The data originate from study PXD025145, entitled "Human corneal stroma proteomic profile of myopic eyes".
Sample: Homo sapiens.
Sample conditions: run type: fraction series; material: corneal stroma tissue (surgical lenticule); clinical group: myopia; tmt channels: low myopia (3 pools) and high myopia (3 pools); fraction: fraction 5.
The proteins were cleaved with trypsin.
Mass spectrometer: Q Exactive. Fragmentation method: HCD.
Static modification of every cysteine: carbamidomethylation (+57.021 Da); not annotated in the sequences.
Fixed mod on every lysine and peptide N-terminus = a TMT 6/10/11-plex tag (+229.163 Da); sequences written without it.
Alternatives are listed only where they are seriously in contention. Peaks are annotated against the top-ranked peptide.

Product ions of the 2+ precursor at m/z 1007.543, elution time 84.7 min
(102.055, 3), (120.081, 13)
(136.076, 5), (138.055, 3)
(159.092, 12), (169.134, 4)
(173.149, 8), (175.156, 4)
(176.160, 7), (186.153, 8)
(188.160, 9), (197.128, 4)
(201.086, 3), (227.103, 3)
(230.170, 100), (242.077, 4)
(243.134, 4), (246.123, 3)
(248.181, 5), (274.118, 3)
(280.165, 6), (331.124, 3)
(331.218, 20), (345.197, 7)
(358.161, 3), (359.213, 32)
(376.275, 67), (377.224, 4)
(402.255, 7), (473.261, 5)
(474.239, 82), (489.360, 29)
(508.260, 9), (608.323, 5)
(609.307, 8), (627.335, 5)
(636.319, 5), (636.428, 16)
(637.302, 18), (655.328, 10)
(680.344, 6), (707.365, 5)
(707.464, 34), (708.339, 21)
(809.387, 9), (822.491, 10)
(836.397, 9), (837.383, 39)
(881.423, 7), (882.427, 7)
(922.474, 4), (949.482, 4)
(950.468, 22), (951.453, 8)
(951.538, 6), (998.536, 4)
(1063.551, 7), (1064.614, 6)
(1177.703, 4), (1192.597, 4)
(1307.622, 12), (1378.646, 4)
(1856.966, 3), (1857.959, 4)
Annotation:
230.170,whole tag
474.239,b2
376.275,y1
837.383,b5
707.464,y4
359.213,b1
489.360,y2
950.468,b6
708.339,b4
331.218,a1
637.302,b3
636.428,y3
120.081,imm. F
1307.622,b9
822.491,y5
809.387,a5
609.307,a3
1063.551,b7
1064.614,y7
951.538,y6
680.344,a4
136.076,imm. Y
243.134,int. EL
1177.703,y8
1378.646,b10
1192.597,b8
922.474,a6
998.536,prec-H2O²⁺
358.161,int. LED
102.055,imm. E
201.086,int. AE
Match: EN[Deamidated]YAELLEDAFLK
Match confidence: secure, 99%
Mods: deamidation on N2; Formula: C87[13C]8H146N16[15N]2O29; Monoisotopic mass: 2013.0712 Da; Explained intensity: 76%; Bond coverage: 12 of 12; Protein: Collagen alpha-1(VI) chain (COL6A1, P12109); Protein positions: 791-803; Protein's organism: Homo sapiens